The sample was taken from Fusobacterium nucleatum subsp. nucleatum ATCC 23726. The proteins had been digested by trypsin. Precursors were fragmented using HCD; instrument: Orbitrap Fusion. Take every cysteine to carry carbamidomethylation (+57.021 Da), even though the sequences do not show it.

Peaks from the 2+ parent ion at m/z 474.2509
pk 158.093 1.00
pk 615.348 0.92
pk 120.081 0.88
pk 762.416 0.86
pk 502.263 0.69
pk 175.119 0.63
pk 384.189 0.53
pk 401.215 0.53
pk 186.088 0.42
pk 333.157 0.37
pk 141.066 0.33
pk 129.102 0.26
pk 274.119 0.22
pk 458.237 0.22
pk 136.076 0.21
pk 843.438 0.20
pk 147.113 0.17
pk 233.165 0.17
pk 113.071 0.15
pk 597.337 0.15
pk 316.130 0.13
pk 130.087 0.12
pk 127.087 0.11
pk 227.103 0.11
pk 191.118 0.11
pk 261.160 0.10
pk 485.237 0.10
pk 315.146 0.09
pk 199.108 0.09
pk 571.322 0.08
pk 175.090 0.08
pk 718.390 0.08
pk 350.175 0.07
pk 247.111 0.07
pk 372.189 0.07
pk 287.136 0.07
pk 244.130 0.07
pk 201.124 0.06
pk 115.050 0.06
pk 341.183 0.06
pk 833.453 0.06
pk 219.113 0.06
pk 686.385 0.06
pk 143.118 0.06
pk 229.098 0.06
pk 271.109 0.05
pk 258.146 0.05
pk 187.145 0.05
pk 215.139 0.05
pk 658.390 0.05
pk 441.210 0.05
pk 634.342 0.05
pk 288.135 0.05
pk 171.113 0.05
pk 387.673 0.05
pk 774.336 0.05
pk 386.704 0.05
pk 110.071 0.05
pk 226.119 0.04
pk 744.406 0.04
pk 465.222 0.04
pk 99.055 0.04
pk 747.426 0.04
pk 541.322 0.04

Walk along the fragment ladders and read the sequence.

The uncharged mass of the precursor at m/z 474.2509 (2+) is 946.487 Da.

Start at 19.018 (water plus a proton) and follow the y series from the C-terminus:
y1 175.119: +156.101 = R
y3 401.215: +226.096 = tentatively E + P, order unknown
y4 502.263: +101.048 = T
y5 615.348: +113.085 = L/I
y6 762.416: +147.068 = F
y7 833.453: +71.037 = A
What is left from the last y ion to MH+: 114.04 = N

b series | from N-terminus | start H+ (1.007):
b2 186.088: +185.081 = tentatively A + N, or G + Q, order unknown
b3 333.157: +147.069 = F

Combined: NAFLT<226.096>R. These steps give only the mass of each gap. L = Leu or Ile.

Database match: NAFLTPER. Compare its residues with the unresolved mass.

PE accounts for the 226.096 gap (calc. 226.095).
Its calculated mass is 946.487 Da, and the precursor gives 946.487.

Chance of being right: 99%
Marked peaks: 120.081 is imm. F; 158.093 is a2; 171.113 is internal-TP-CO; 175.119 is y1; 186.088 is b2; 187.145 is internal-LT-CO; 191.118 is internal-AF-CO; 199.108 is internal-TP; 215.139 is internal-LT; 219.113 is internal-AF; 227.103 is internal-PE; 233.165 is internal-FL-CO; 261.160 is internal-FL; 287.136 is y2-NH3; 315.146 is b3-H2O; 316.130 is b3-NH3; 333.157 is b3; 384.189 is y3-NH3; 401.215 is y3; 485.237 is y4-NH3; 502.263 is y4; 597.337 is y5-H2O; 615.348 is y5; 744.406 is y6-H2O; 762.416 is y6; 833.453 is y7